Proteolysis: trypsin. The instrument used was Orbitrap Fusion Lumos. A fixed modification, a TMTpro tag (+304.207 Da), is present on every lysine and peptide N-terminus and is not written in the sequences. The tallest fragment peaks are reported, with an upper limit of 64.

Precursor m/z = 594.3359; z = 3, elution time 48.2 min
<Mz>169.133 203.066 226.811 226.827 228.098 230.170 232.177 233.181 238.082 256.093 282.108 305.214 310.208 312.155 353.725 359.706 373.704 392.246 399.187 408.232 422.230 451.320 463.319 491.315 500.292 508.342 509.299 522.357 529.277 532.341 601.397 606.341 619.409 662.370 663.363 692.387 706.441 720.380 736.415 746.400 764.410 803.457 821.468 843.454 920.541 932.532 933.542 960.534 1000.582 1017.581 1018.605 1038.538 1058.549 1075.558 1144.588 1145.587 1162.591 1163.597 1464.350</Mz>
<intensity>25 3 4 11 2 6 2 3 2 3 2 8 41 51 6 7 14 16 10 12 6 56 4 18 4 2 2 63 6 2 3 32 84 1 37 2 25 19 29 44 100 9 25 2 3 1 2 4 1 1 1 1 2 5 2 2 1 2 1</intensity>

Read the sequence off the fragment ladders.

For the precursor at m/z 594.3359 in charge state 3+, the neutral mass is 1779.986 Da.

Stepping through the y ions from the C-terminus, beginning from water plus a proton (19.018):
y1 451.320: +432.302 = K(+304.21)
y2 522.357: +71.037 = A
y3 619.409: +97.052 = P
y4 706.441: +87.032 = S
y5 821.468: +115.027 = D
y6 920.541: +99.073 = V
y7 1017.581: +97.040 = P
Remainder from the last y ion to MH+: 763.41 = an unassigned stretch

b fragments, read from the N-terminus, starting with one proton (1.007):
b1 392.246: +391.239 = S with the terminal +304.21
b2 491.315: +99.069 = V
b3 606.341: +115.026 = D
b4 663.363: +57.022 = G
b5 764.410: +101.047 = T
b7 960.534: +196.124 = a gap that could be P + V
b8 1075.558: +115.024 = D
b9 1162.591: +87.033 = S
Last b ion to whole peptide (MH+, less water): 600.39 = an unassigned stretch

The assignment is SVDGTPVDSPAK, and calculation gives its mass as 1779.986 Da.

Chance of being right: 0.99
Peak assignments:
mz,ion
451.320,y1
522.357,y2
619.409,y3
310.208,y3^2+
706.441,y4
353.725,y4^2+
821.468,y5
920.541,y6
1017.581,y7
509.299,y7^2+
392.246,b1
491.315,b2
606.341,b3
663.363,b4
764.410,b5
960.534,b7
1075.558,b8
1162.591,b9
601.397,y3-H2O
803.457,y5-H2O
500.292,y7-H2O^2+
746.400,b5-H2O
843.454,b6-H2O
1144.588,b9-H2O
463.319,a2
736.415,a5
932.532,a7
203.066,int(DS)
312.155,int(PVD)
399.187,int(PVDS)
305.214,tag ion
1145.587,b9-H2O isotope
1163.597,b9 isotope